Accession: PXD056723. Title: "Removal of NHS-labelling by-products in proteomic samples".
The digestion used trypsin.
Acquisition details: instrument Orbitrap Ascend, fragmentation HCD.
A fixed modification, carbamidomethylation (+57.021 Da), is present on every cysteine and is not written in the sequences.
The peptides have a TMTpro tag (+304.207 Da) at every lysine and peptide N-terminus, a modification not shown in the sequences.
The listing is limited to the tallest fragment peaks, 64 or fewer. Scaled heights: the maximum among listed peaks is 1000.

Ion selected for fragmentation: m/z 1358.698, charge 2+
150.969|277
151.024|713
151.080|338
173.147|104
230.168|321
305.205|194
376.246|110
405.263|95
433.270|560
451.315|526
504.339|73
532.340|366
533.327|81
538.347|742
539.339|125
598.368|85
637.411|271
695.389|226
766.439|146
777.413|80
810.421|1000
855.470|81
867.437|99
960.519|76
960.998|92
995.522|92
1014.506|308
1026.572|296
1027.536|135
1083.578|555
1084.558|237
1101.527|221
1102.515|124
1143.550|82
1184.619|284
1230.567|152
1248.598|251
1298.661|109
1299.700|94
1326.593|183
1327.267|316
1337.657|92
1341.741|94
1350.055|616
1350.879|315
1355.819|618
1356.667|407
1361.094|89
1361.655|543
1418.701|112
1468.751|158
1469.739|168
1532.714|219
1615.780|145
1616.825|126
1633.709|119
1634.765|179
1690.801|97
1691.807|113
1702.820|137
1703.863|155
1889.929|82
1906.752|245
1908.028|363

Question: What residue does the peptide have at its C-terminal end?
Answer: It is lysine (K).

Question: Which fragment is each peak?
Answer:
  451.32 y1 +K
  538.35 y2 +S
  637.41 y3 +V
  766.44 y4 +E
  1026.57 y6 +PY
  1083.58 y7 +G
  1184.62 y8 +T
  1298.66 y9 +N
  1468.75 y11 +IG
  433.27 b1 +Q
  532.34 b2 +V
  695.39 b3 +Y
  810.42 b4 +D
  867.44 b5 +G
  1014.51 b6 +F
  1101.53 b7 +S
  1248.60 b8 +F
  1418.70 b10 +IG
  1690.80 b13 +NTG
  1337.66 y10-H2O
  1889.93 y15-NH3
  1615.78 b12-H2O
  504.34 a2
  1691.81 b13 iso1

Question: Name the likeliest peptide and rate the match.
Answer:
1. QVYDGFSFIGNTGPYEVSK (confidence 0.99)

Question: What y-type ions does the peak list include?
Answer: y1, y2, y3, y4, y6, y7, y8, y9 and y11.

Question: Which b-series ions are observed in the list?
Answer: b1, b2, b3, b4, b5, b6, b7, b8, b10 and b13.

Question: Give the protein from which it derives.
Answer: Translin-associated protein X (TSNAX, Q99598, Homo sapiens), residues 223 to 241; the same sequence is also encoded elsewhere (other genes: 1).